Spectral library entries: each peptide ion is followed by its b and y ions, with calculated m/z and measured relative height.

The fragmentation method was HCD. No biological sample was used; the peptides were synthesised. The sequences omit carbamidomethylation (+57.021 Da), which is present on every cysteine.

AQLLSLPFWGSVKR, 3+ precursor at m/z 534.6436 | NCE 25
[
picco 175.119: 2 = y1
picco 200.103: 68 = b2
picco 313.187: 23 = b3
picco 366.711: 1 = y6++
picco 426.271: 3 = b4
picco 488.772: 55 = y8++
picco 489.314: 1 = y4
picco 545.314: 15 = y9++
picco 546.336: 7 = y5
picco 588.830: 48 = y10++
picco 645.372: 60 = y11++
picco 701.914: 100 = y12++
picco 732.415: 5 = y6
picco 879.484: 2 = y7
picco 976.536: 23 = y8
picco 1176.652: 3 = y10
]

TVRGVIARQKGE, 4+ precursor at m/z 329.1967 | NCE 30
[
picco 148.060: 27 = y1
picco 179.116: 1 = b3++
picco 205.082: 17 = y2
picco 333.177: 3 = y3
picco 344.690: 20 = y6++
picco 357.224: 2 = b3
picco 371.888: 33 = y10+++
picco 389.575: 10 = b11+++
picco 401.233: 20 = y7++
picco 404.911: 100 = y11+++
picco 414.246: 2 = b4
picco 427.272: 4 = b8++
picco 450.767: 2 = y8++
picco 479.277: 5 = y9++
picco 513.314: 5 = b5
picco 617.337: 5 = y5
picco 688.374: 18 = y6
picco 801.458: 4 = y7
]

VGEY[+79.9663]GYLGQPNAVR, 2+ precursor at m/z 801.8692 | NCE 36
[
picco 157.097: 12 = b2
picco 175.119: 18 = y1
picco 274.187: 6 = y2
picco 286.140: 11 = b3
picco 345.224: 5 = y3
picco 459.267: 4 = y4
picco 529.169: 6 = b4
picco 556.320: 89 = y5
picco 586.191: 3 = b5
picco 684.379: 12 = y6
picco 741.400: 100 = y7
picco 749.254: 2 = b6
picco 854.484: 55 = y8
picco 1017.548: 17 = y9
picco 1074.569: 39 = y10
picco 1317.599: 9 = y11
picco 1503.663: 2 = y13
]